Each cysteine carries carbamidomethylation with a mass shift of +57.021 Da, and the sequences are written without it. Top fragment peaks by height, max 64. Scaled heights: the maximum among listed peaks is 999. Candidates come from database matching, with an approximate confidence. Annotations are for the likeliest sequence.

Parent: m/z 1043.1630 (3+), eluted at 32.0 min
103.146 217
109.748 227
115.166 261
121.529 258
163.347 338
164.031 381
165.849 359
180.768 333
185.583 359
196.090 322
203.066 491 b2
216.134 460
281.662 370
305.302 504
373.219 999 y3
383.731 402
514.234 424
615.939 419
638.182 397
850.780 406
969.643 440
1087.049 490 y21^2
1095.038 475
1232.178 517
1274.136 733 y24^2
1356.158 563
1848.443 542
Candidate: SDAGSYTCIATNHFGTASSTGNLVVKDPTR (weak)
Neutral mass: 3126.467 Da

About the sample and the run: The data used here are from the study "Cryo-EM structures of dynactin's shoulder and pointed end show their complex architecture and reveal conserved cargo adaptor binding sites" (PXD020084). Biological source: Homo sapiens. Structural study of the dynactin complex combining cryo-EM with crosslinking mass spectrometry to build models of the shoulder and pointed end. Purified dynactin was crosslinked with BS3, digested, and crosslinked peptides were enriched by strong cation exchange and size exclusion chromatography fractionation before LC-MS/MS; crosslinks support subunit assignment. The sample: run type: fraction series; material: purified dynactin complex from brain; treatment: BS3 crosslinking; dose: 1.5 mM BS3; time: 2 hours crosslinking at 4 °C; extract: peptide size exclusion crosslink enrichment; fraction: SEC fraction 9. Enzymatic digestion was performed using trypsin. Spectra from Orbitrap Fusion Lumos.